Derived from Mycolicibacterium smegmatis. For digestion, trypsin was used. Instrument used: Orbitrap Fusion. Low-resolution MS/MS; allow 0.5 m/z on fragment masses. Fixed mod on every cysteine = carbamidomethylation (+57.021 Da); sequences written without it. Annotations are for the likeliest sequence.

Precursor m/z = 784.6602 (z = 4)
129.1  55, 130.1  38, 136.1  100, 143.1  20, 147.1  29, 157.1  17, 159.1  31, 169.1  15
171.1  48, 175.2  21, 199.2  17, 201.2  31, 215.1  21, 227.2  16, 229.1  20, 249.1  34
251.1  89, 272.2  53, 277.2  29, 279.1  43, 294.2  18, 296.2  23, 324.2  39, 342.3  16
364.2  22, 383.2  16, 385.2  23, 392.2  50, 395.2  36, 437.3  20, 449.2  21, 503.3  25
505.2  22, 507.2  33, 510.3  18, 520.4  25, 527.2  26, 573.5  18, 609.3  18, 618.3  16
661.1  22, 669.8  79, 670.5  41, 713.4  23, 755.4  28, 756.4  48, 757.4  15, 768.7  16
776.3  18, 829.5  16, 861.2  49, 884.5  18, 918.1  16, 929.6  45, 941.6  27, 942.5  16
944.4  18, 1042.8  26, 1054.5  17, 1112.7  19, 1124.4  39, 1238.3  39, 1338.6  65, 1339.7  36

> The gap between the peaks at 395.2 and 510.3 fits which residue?
For a gap of 115.1, the match is aspartate (D), with residue mass 115.0.

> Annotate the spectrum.
147.1: y1 +K, 294.2: y2 +F, 395.2: y3 +T, 510.3: y4 +D, 609.3: y5 +V, 756.4: y6 +F, 884.5: y7 +K, 1112.7: y9 +NN, 1338.6: y11 +PE, 669.8: y11^2+, 861.2: y14^2+ +WPV, 929.6: y15^2+ +H, 1042.8: y17^2+ +LI, 1124.4: y18^2+ +Y, 1238.3: y20^2+ +DL, 918.1: y22^3+ +YL, 171.1: b2 +LG, 385.2: b4 +VD, 776.3: b7 +YLD, 129.1: y1-H2O, 277.2: y2-NH3, 143.1: a2, 136.1: imm(Y), 159.1: imm(W), 757.4: y6 13C, 1339.7: y11 13C

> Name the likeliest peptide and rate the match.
{"LGVDYLDLYLIHWPVPENNKFVDTFK": "high, 99%"}

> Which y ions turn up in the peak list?
y1, y2, y3, y4, y5, y6, y7, y9, y11, y14, y15, y17, y18, y20 and y22.

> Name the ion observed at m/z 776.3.
The peak at m/z 776.3 belongs to b7, i.e. the first 7 residues (LGVDYLD), charge 1+.